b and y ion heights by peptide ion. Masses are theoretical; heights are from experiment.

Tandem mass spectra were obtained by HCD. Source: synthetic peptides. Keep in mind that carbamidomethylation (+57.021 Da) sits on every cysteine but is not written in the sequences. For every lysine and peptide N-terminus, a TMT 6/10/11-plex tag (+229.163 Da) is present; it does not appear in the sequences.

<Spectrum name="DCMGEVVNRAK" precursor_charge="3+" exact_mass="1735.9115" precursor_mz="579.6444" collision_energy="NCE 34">
<mzs>822.332 447.313 693.290 376.276 921.401 696.868 345.197 505.228 458.301 636.268 1101.658 645.810 1020.469 551.333 616.853 1134.512 717.457 1232.698 302.211 408.766 816.525 915.594 359.232</mzs>
<intensities>10000 4299 3799 3401 3101 3000 2900 2900 2400 1700 1000 800 800 700 700 600 500 500 400 400 400 300 200</intensities>
<annotation>"b5" "y2" "b4" "y1" "b6" "y10++" "b1" "b2" "y6++" "b3" "y8" "b9++" "b7" "y8++" "y9++" "b8" "y4" "y9" "y3++" "y5++" "y5" "y6" "y4++"</annotation>
</Spectrum>

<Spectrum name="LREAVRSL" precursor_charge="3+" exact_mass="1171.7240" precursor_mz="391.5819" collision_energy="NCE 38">
<mzs>545.341 314.703 474.303 350.221 399.755 674.383 132.102 375.235 219.134 699.435 798.503 250.181 415.746</mzs>
<intensities>10000 7202 6099 5898 4800 4800 3999 3899 2500 1400 900 700 600</intensities>
<annotation>"y5" "b3++" "y4" "b4++" "b5++" "y6" "y1" "y3" "y2" "b4" "b5" "b2++" "y7++"</annotation>
</Spectrum>

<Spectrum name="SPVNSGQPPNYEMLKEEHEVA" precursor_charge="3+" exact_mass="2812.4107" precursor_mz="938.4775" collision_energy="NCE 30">
<mzs>899.478 957.977 909.451 771.420 627.366 317.202 455.225 1180.104 513.323 1115.583 1070.568 1051.061 714.398 1183.652 1314.693 1443.735</mzs>
<intensities>10000 6499 2000 1400 1100 1000 900 900 800 800 700 600 500 500 500 300</intensities>
<annotation>"b7" "y14++" "y13++" "b6" "b4" "b1" "y4" "b17++" "b3" "b16++" "y7" "b15++" "b5" "y8" "y9" "y10"</annotation>
</Spectrum>

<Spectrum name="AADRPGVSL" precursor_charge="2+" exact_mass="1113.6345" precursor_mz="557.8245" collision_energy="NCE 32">
<mzs>487.271 219.134 322.190 628.378 492.277 472.277 301.207 448.761 643.372 814.442 372.244 132.102 399.227 743.405 318.202 896.515 370.716</mzs>
<intensities>10000 8398 7700 7100 5698 4600 3301 2800 1899 1801 1300 1200 1000 600 300 300 200</intensities>
<annotation>"b3" "y2" "b4++" "y6" "b8++" "y5" "b1" "b7++" "b4" "y8" "b2" "y1" "b6++" "y7" "y3" "b7" "b5++"</annotation>
</Spectrum>

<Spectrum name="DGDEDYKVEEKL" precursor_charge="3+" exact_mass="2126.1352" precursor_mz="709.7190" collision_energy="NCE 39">
<mzs>345.197 683.921 761.315 891.980 517.246 489.360 747.445 618.402 641.322 805.956 846.513 690.856 755.377 602.389 646.288 741.434 819.899 402.219 924.378 863.469</mzs>
<intensities>10000 3501 2600 2400 1600 1300 1200 1000 1000 1000 900 500 500 400 400 400 400 200 200 100</intensities>
<annotation>"b1" "y7++" "b5" "y11++" "b3" "y2" "y4" "y3" "b7++" "y9++" "y5" "b8++" "b9++" "y6++" "b4" "y8++" "b10++" "b2" "b6" "y10++"</annotation>
</Spectrum>

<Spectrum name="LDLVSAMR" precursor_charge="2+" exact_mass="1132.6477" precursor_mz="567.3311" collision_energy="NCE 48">
<mzs>458.281 175.119 571.365 676.381 670.434 757.466 343.254 306.159 464.229 377.197 791.408 563.297 828.503</mzs>
<intensities>10000 7700 6001 3799 2200 2100 1500 800 800 700 700 500 200</intensities>
<annotation>"b2" "y1" "b3" "y6" "b4" "b5" "b1" "y2" "y4" "y3" "y7" "y5" "b6"</annotation>
</Spectrum>

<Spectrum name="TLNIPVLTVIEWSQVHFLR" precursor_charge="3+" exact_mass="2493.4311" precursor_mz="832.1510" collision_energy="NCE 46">
<mzs>558.345 671.429 444.302 175.119 331.218 867.550 435.271 572.330 886.489 1072.569 768.482 288.203 1201.611 1314.695 799.457 980.634</mzs>
<intensities>10000 6802 1801 1300 1300 1300 500 500 500 500 400 300 300 300 200 200</intensities>
<annotation>"b3" "b4" "b2" "y1" "b1" "b6" "y3" "y4" "y7" "y8" "b5" "y2" "y9" "y10" "y6" "b7"</annotation>
</Spectrum>

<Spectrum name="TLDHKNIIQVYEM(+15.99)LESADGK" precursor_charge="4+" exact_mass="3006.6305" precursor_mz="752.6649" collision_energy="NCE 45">
<mzs>433.297 761.461 389.901 584.348 697.432 559.329 640.890 427.596 548.324 706.393 507.977 376.276 619.361 465.290 810.995 527.326 351.887 835.436 331.218 696.388 948.520 957.048 540.999 348.698 892.527 444.302</mzs>
<intensities>10000 9600 9302 7100 7002 6802 6401 5801 5801 5000 4299 4199 3000 2700 2600 2200 2000 1700 1400 1100 1100 1100 900 800 800 600</intensities>
<annotation>"y2" "b9++" "b6+++" "b6++" "b8++" "b3" "b7++" "b7+++" "y3" "y5" "b9+++" "y1" "y4" "b8+++" "b10++" "b5++" "b5+++" "y6" "b1" "b4" "y7" "b12++" "b10+++" "b4++" "b11++" "b2"</annotation>
</Spectrum>